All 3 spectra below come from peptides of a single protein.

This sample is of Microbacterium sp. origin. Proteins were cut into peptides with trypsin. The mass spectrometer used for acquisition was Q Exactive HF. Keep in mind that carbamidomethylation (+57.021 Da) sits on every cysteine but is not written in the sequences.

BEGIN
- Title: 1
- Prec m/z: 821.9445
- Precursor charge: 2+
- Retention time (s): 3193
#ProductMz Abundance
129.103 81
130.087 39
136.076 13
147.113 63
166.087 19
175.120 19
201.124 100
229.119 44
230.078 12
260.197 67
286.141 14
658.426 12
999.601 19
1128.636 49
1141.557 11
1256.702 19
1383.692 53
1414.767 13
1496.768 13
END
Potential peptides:
- DLGTQENNIRLELK, very high
Interpreted peaks: a2 = 201.124, y1-H2O = 129.103, y2 = 260.197, y1 = 147.113, b12 = 1383.692, y9 = 1128.636, b2 = 229.119, y1-NH3 = 130.087, y8 = 999.601, y10 = 1256.702, b3 = 286.141, b13 = 1496.768, y12 = 1414.767, y5 = 658.426, b10 = 1141.557

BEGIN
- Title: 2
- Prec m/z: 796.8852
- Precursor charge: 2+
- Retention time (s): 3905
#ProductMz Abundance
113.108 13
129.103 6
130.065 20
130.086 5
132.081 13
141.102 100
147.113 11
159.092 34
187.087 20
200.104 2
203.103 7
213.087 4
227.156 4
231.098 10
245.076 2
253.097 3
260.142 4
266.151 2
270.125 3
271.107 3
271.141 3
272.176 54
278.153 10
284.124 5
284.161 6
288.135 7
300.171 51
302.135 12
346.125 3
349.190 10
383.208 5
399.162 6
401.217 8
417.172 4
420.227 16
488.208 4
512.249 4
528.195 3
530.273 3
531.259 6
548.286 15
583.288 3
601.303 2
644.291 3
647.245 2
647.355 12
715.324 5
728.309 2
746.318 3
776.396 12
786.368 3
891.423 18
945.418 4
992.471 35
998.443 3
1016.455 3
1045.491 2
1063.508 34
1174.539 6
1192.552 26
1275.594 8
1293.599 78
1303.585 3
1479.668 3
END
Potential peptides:
- IWTEATDEVQAAMK, very high
Interpreted peaks: y12 = 1293.599, a2 = 272.176, b2 = 300.171, y9 = 992.471, Imm-W = 159.092, y10 = 1063.508, y11 = 1192.552, y8 = 891.423, y4 = 420.227, y5 = 548.286, y7 = 776.396, y6 = 647.355, internal TEA = 302.135, y1 = 147.113, y2 = 278.153, internal TE = 231.098, y3 = 349.190, b3 = 401.217, y12-H2O = 1275.594, internal WT = 288.135, internal TE-CO = 203.103, y1-H2O = 129.103, y11-H2O = 1174.539, y5-NH3 = 531.259, b3-H2O = 383.208, y1-NH3 = 130.086, internal TEA-H2O = 284.124, y2-H2O = 260.142, b4-H2O = 512.249, internal TE-H2O = 213.087, internal QAA = 271.141, internal WT-H2O = 270.125, b5-H2O = 583.288, y13 = 1479.668, internal TDE = 346.125, b9 = 1045.491, internal DE = 245.076, b5 = 601.303, internal QA = 200.104

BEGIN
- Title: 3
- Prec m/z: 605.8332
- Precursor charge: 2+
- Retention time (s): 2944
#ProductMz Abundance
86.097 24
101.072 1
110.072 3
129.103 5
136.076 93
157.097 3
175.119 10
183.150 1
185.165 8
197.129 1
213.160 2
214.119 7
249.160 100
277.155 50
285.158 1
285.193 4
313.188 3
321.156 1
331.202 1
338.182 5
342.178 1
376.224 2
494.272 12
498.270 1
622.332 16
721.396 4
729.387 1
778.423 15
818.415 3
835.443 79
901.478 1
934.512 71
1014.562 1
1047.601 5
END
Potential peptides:
- YLVGGVQGVYR, very high
Interpreted peaks: a2 = 249.160, Imm-Y = 136.076, y8 = 835.443, y9 = 934.512, b2 = 277.155, Imm-L/I = 86.097, y5 = 622.332, y7 = 778.423, y4 = 494.272, y1 = 175.119, internal LV-CO = 185.165, internal VGG = 214.119, y2 = 338.182, internal VG-CO = 129.103, y10 = 1047.601, y6 = 721.396, internal VG = 157.097, y8-NH3 = 818.415, internal VGGV = 313.188, internal LV = 213.160, b3 = 376.224, internal GGVQ = 342.178, Imm-Q = 101.072, y2-NH3 = 321.156, internal GVQ = 285.158

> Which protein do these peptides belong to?
DNA-directed RNA polymerase subunit beta' (rpoC, A0AAJ5VCT3, Microbacterium maritypicum).

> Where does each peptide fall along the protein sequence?
DLGTQENNIRLELK (147-160), IWTEATDEVQAAMK (760-773), YLVGGVQGVYR (1106-1116).

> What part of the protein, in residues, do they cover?
39 of 1291 residues covered (3%).